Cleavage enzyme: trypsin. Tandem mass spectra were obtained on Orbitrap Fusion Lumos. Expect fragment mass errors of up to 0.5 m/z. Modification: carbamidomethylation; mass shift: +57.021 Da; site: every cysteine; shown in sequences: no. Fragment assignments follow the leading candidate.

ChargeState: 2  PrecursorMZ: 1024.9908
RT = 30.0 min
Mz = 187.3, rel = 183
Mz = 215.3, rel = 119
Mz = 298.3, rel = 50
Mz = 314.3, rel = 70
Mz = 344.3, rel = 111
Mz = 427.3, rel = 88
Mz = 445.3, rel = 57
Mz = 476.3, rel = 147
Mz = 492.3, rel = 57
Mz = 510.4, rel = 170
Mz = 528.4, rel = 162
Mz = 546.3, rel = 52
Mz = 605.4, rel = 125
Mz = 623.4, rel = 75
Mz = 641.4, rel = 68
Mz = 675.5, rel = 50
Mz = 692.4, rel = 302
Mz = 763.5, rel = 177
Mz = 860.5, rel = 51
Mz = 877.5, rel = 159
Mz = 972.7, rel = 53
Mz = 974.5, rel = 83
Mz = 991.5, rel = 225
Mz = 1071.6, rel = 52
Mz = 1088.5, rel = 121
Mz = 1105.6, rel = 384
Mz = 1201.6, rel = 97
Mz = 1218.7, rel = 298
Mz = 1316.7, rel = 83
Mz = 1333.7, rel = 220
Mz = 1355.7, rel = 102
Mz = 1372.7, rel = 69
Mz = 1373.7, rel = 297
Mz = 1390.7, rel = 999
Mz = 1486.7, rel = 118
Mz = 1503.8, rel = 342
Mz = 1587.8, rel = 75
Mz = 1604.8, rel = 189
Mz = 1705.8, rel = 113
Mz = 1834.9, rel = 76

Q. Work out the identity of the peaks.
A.
y4	476.3
y5 +E	605.4
y6 +S	692.4
y7 +A	763.5
y8 +N	877.5
y9 +N	991.5
y10 +N	1105.6
y11 +L	1218.7
y12 +D	1333.7
y13 +G	1390.7
y14 +L	1503.8
y15 +T	1604.8
y16 +T	1705.8
y17 +E	1834.9
b2 +TI	215.3
b4 +ET	445.3
b5 +T	546.3
y6-NH3	675.5
y8-NH3	860.5
y10-NH3	1088.5
y11-NH3	1201.6
y12-NH3	1316.7
y13-H2O	1372.7
y13-NH3	1373.7
y14-NH3	1486.7
y15-NH3	1587.8
b4-H2O	427.3
b5-H2O	528.4
b6-H2O	641.4
a2	187.3
b3 or y3-H2O	344.3
y9-NH3 or y18++	974.5

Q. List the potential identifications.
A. TIETTLGDLNNNASENNTK (0.99)

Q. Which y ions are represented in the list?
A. y4, y5, y6, y7, y8, y9, y10, y11, y12, y13, y14, y15, y16 and y17.

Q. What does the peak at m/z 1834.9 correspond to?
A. The ion observed at m/z 1834.9 is y17. It represents the last 17 residues (ETTLGDLNNNASENNTK), charge 1+.

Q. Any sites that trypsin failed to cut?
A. No.